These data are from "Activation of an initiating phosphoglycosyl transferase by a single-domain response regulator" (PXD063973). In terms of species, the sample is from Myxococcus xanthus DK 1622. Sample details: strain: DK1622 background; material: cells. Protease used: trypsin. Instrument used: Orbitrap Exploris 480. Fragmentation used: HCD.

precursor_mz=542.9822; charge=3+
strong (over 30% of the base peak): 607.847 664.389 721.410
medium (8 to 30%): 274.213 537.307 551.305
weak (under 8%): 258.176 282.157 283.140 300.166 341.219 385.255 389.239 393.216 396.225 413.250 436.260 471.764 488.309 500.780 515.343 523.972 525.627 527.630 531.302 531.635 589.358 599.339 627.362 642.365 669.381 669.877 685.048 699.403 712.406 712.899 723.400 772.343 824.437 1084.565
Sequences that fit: {"GKNLLTENIEALRR": "99%"}
Chemical formula: C69H123N23O22 | Monoisotopic mass: 1625.9213 Da | Precursor error: +2.1 ppm | Intensity explained: 81% | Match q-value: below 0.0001 | Taxon: Myxococcus xanthus | Order not fixed by the main ion series: N8-E10, A11-R14
Marked peaks:
* 721.410 = y(12) 2+
* 607.847 = y(10) 2+
* 664.389 = y(11) 2+
* 551.305 = y(9) 2+
* 537.307 = p-NH3 3+
* 712.899 = y(12)-NH3 2+
* 300.166 = b(3)
* 436.260 = y(7) 2+
* 283.140 = b(3)-NH3
* 413.250 = b(4)
* 523.972 = y(13) 3+
* 500.780 = y(8) 2+
* 627.362 = y(5)-NH3
* 282.157 = b(3)-H2O
* 396.225 = b(4)-NH3
* 515.343 = y(4)
* 385.255 = a(4)
* 712.406 = y(12)-H2O 2+
* 341.219 = int(NLL)
* 599.339 = y(10)-NH3 2+
* 258.176 = y(4) 2+